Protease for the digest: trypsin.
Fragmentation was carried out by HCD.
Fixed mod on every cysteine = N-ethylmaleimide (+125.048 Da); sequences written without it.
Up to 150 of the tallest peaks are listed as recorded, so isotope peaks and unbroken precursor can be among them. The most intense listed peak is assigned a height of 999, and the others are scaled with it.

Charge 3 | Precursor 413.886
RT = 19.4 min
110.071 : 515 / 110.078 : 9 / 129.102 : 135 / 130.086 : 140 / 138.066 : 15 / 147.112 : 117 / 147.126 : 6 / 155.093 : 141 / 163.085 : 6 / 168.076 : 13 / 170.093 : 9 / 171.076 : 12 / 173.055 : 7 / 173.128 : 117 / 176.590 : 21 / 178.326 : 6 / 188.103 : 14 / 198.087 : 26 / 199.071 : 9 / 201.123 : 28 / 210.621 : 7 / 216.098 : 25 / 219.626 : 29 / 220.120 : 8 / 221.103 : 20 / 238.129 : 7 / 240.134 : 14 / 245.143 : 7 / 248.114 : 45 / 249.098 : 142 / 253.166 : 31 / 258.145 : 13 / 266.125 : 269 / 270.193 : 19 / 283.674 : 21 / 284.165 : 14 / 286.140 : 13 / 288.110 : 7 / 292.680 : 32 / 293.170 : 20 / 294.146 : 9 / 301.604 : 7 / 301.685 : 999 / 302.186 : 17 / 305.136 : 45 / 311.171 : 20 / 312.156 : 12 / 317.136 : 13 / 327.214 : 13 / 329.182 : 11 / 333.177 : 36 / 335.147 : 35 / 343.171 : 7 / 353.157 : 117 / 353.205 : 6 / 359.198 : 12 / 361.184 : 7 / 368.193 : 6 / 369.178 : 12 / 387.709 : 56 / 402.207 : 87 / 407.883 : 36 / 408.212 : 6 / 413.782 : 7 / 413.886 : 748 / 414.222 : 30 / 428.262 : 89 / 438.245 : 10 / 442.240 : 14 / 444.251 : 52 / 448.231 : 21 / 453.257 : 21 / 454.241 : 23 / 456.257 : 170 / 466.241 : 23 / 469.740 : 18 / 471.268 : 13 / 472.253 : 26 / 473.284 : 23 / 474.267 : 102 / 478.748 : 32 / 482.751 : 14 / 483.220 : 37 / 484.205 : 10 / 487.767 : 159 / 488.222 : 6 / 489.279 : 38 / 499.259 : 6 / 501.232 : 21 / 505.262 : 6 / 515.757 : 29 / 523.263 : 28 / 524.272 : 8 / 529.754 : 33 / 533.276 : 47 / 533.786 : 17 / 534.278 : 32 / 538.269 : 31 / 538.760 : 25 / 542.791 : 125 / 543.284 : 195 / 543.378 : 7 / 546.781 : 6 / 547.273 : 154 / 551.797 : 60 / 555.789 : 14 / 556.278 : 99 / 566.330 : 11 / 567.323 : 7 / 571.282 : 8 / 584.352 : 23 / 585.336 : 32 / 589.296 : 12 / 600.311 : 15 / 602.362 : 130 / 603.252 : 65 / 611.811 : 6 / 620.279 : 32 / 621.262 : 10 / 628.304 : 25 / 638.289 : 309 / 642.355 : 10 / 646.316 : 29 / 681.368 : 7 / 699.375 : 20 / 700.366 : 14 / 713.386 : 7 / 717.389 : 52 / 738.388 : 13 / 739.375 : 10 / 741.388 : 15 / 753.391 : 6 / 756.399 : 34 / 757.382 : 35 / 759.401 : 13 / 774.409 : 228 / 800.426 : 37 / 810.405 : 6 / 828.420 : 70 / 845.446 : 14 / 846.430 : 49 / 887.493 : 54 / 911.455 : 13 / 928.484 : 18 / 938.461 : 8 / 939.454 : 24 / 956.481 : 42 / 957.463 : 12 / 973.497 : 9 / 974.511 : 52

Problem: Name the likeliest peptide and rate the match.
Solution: HQSLGDLRGEK (prob. 0.99)

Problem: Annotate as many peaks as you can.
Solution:
mz,ion
110.071,immonium H
129.102,y(1)-H2O
130.086,y(1)-NH3
147.112,y(1)
168.076,b(3)-H2O^2
173.055,internal GD
173.128,internal SL-CO
188.103,internal QS-CO
198.087,internal QS-H2O
201.123,internal SL
216.098,internal QS
238.129,a(2)
245.143,y(4)^2
248.114,b(2)-H2O
249.098,b(2)-NH3
258.145,y(2)-H2O
266.125,b(2)
270.193,internal LR
286.140,internal LGD
292.680,y(5)-H2O^2
293.170,y(5)-NH3^2
301.685,y(5)^2
302.186,y(5)^2 M+1
311.171,internal QSL-H2O
327.214,internal LRG
329.182,internal QSL
333.177,y(3)
335.147,b(3)-H2O
343.171,internal RGE
353.157,b(3)
359.198,y(6)^2
387.709,y(7)^2
407.883,precursor-H2O^3
408.212,precursor-NH3^3
413.886,precursor^3
414.222,precursor^3 M+1
438.245,a(4)
442.240,internal GDLR
444.251,y(8)^2
448.231,b(4)-H2O
454.241,b(8)^2
456.257,internal LRGE
466.241,b(4)
471.268,y(4)-H2O
472.253,y(4)-NH3
482.751,b(9)^2
487.767,y(9)^2
489.279,y(4)
523.263,b(5)
524.272,b(5) M+1
538.269,b(10)-H2O^2
538.760,b(10)-NH3^2
542.791,y(10)-H2O^2
543.284,y(10)-NH3^2
547.273,b(10)^2
551.797,y(10)^2
584.352,y(5)-H2O
585.336,y(5)-NH3
602.362,y(5)
620.279,b(6)-H2O
621.262,b(6)-NH3
638.289,b(6)
699.375,y(6)-H2O
700.366,y(6)-NH3
717.389,y(6)
756.399,y(7)-H2O
757.382,y(7)-NH3
774.409,y(7)
887.493,y(8)